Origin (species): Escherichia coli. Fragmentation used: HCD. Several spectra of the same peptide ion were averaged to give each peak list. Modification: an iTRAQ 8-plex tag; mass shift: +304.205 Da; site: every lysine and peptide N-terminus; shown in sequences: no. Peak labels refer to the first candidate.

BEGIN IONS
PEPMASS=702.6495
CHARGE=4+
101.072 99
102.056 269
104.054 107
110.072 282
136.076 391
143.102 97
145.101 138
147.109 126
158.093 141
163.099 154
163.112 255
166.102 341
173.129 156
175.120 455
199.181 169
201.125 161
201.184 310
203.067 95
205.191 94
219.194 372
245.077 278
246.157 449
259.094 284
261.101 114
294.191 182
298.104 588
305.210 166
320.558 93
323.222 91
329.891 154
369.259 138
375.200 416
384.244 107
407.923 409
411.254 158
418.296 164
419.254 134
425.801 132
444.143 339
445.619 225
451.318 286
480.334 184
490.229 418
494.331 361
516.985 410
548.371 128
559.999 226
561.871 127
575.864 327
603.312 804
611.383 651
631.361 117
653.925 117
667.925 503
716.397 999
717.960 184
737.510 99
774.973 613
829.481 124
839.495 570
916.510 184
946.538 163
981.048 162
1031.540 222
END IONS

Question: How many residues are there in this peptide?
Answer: Number of residues: 19.

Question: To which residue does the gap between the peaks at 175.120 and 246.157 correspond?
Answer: Gap 71.037: alanine (A), residue mass 71.037.

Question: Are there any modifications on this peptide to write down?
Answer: None to report.

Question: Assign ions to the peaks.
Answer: 175.120 -> y1, 246.157 -> y2, 375.200 -> y3, 490.229 -> y4, 603.312 -> y5, 716.397 -> y6, 829.481 -> y7, 916.510 -> y8, 1031.540 -> y9, 737.510 -> b1, 369.259 -> b1^2+, 425.801 -> b2^2+, 494.331 -> b3^2+, 329.891 -> b3^3+, 575.864 -> b4^2+, 384.244 -> b4^3+, 611.383 -> b5^2+, 407.923 -> b5^3+, 667.925 -> b6^2+, 445.619 -> b6^3+, 774.973 -> b8^2+, 516.985 -> b8^3+, 839.495 -> b9^2+, 559.999 -> b9^3+, 946.538 -> b11^2+, 631.361 -> b11^3+, 158.093 -> y1-17, 981.048 -> b12-18^2+, 173.129 -> int. SI-28, 201.125 -> int. SI, 203.067 -> int. DS, 245.077 -> int. DE, 102.056 -> immonium E, 110.072 -> immonium H, 136.076 -> immonium Y, 305.210 -> whole tag

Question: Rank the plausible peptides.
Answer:
#1 KLHYALVDEVDSILIDEAR (prob. 0.99)